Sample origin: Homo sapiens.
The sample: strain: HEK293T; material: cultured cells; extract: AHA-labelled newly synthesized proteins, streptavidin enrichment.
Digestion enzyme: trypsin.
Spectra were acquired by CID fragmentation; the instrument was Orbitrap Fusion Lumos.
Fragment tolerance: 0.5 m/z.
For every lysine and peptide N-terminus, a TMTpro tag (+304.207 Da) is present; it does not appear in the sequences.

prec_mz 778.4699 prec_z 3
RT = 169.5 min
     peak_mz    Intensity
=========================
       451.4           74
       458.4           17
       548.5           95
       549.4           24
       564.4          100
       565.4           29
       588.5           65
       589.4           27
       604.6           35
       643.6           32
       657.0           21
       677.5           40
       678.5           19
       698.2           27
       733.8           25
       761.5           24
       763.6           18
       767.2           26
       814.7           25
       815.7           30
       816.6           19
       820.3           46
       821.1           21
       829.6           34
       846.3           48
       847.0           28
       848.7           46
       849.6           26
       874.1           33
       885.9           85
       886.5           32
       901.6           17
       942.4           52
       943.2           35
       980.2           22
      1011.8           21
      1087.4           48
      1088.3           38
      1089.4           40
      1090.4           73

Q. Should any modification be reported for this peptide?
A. Negative.

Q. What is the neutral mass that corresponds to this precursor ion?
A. Result 2332.388 Da; calc: (m/z − 1.00728) × 3.

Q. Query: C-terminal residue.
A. The residue is lysine (K).

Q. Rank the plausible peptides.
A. ALVPMVEQLFSHLLK [very strong]

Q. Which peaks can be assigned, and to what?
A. 451.4 -> y1; 458.4 -> b6++; 564.4 -> y2; 565.4 -> y2 isotope; 588.5 -> b3; 589.4 -> b3 isotope; 643.6 -> b9++; 677.5 -> y3; 678.5 -> y3 isotope; 814.7 -> y4; 885.9 -> b13++; 901.6 -> y5; 942.4 -> b14++

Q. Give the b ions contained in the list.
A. b3, b6, b9, b13 and b14.